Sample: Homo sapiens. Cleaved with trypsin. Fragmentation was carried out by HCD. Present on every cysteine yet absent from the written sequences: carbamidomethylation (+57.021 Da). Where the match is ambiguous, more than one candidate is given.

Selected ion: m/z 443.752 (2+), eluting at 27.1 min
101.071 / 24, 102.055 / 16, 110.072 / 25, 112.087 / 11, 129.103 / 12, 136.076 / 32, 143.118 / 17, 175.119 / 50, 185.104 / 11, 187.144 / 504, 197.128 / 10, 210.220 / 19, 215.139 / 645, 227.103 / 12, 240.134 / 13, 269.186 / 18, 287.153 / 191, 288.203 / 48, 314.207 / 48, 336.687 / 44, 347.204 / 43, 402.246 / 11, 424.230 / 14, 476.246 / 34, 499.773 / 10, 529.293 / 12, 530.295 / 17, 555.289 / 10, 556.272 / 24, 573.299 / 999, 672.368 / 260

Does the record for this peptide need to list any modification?
None.

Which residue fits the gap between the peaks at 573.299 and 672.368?
Gap: 99.069 | Match: valine (V) | Residue mass: 99.068

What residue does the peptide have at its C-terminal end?
Arginine, i.e. R.

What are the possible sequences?
TLVPETAR
ID confidence: very high

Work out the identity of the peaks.
- immonium E, 102.055
- immonium R-NH3, 112.087
- y1, 175.119
- a2, 187.144
- b2-H2O, 197.128
- b2, 215.139
- internal PE, 227.103
- y5++, 287.153
- b3, 314.207
- y6++, 336.687
- y3, 347.204
- y4, 476.246
- y5-H2O, 555.289
- y5-NH3, 556.272
- y5, 573.299
- y6, 672.368

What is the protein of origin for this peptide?
RNA-binding protein 43 (RBM43, Q6ZSC3), residues 208 to 215.

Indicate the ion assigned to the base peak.
m/z 573.299 is due to y5, that is, the last 5 residues (PETAR), charge 1+.